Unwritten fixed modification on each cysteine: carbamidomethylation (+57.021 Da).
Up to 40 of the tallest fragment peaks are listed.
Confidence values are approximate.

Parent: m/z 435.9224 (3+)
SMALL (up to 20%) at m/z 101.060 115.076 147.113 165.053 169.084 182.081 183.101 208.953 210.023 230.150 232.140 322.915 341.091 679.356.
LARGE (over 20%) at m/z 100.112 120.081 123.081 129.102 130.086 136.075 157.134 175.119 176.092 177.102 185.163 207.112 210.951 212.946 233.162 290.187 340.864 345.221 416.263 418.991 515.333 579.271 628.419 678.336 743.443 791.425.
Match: TKADYVLVAIGR - confident
Precursor error: +0.1 ppm
Intensity explained: 36%
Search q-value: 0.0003
Species: Bacillus subtilis
Peak identities: 175.119 is y1, 232.140 is y2, 345.221 is y3, 416.263 is y4, 515.333 is y5, 628.419 is y6, 230.150 is b2, 579.271 is b5, 678.336 is b6, 791.425 is b7, 136.075 is Imm-Y

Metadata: organism=Bacillus subtilis. The sample was digested using trypsin. MS used: Q Exactive.